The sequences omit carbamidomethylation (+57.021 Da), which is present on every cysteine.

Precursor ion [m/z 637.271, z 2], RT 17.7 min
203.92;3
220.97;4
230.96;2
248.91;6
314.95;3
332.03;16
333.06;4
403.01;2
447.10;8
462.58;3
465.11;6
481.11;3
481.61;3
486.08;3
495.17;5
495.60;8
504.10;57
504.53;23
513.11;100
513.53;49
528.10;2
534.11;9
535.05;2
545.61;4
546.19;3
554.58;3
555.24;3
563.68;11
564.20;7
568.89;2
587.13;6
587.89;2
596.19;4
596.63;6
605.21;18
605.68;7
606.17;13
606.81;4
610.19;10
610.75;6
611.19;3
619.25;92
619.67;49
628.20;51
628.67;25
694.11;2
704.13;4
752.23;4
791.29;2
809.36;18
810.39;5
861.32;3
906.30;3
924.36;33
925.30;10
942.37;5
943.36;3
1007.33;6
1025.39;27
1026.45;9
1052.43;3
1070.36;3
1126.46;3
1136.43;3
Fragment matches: 203.92 y2+ +GK | 534.11 y5+ +SDQ | 605.21 y6+ +A | 752.23 y7+ +M[+15.9949] | 809.36 y8+ +G | 924.36 y9+ +N[+0.9840] | 1025.39 y10+ +T | 513.11 y10++ | 1126.46 y11+ +T | 563.68 y11++ | 465.11 b4+ | 942.37 b9+ | 1070.36 b10+ +Q | 587.13 y6-H2O+ | 791.29 y8-H2O+ | 906.30 y9-H2O+ | 1007.33 y10-H2O+ | 230.96 b2-H2O+ | 504.10 b5-H2O+ | 1052.43 b10-H2O+ | 220.97 a2+ | 332.03 y3+ or b3-H2O+ | 628.20 prec-H2O++ | 535.05 y5+ M+1 | 943.36 b9+ M+1 | 1026.45 y10+ M+1
Matches:
- FTTN[+0.9840]GM[+15.9949]ASDQGK (confidence 99%)
PTMs: deamidation on N4 and oxidation on M6
Chemical formula: C51H80N14O22S
Bonds covered: 9 of 11
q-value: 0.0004
Stretches of unproven order: S8-D9, G11-K12

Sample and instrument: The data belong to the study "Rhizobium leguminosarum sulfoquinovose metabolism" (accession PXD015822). Derived from Rhizobium cf. leguminosarum. Sample details: material: whole cell lysate; treatment: sulfoquinovose. Protein digestion was performed with trypsin. Instrument: LTQ Orbitrap Elite, CID. Low-resolution MS/MS; allow 0.5 m/z on fragment masses.